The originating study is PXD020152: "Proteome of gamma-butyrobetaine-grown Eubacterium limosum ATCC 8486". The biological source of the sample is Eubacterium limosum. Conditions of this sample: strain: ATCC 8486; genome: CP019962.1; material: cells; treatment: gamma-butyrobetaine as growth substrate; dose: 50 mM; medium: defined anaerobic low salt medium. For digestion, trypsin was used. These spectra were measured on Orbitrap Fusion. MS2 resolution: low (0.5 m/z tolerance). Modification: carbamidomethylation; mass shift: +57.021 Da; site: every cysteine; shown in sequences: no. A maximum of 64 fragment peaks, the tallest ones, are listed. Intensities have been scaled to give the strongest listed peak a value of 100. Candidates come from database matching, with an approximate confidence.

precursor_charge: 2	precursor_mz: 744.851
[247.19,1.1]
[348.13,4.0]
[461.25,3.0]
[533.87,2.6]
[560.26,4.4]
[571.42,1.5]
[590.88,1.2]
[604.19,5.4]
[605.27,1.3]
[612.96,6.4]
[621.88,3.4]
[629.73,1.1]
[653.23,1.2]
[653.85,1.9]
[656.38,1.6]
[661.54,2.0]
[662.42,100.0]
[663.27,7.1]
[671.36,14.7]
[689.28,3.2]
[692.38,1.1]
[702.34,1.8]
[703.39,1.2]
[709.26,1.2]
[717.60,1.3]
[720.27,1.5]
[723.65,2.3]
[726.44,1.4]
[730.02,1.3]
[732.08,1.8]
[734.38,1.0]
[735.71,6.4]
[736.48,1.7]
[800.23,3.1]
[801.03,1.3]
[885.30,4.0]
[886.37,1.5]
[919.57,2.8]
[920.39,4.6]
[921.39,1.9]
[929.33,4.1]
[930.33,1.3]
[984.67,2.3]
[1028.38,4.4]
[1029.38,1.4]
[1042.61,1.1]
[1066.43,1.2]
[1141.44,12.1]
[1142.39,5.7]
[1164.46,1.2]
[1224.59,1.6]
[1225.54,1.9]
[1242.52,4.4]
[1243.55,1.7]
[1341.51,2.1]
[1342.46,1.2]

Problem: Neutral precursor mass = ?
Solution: 1487.687 Da = 2 × (m/z − 1.00728).

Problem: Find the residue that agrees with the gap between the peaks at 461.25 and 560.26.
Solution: The peaks are 99.01 apart, matching valine (V) with residue mass 99.07.

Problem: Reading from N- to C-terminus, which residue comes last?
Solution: Glutamate, E.

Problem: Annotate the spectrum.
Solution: y3 = 348.13, y4 = 461.25, y5 = 560.26, b6 = 604.19, b6 isotope = 605.27, y6-H2O = 671.36, y6 = 689.28, prec-H2O(2+) = 735.71, b8 = 800.23, y8 = 885.30, y8 isotope = 886.37, b9 = 929.33, b9 isotope = 930.33, b10 = 1028.38, b10 isotope = 1029.38, b11 = 1141.44, b11 isotope = 1142.39, b12 = 1242.52, b12 isotope = 1243.55

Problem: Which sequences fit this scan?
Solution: EAADGCPVEVITVE - 99%

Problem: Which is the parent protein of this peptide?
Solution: Ferredoxin (B2M23_10730, A0AAC9W2S4), residues 49 to 62.

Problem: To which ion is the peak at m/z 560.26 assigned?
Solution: The peak at m/z 560.26 belongs to y5, i.e. the last 5 residues (VITVE), charge 1+.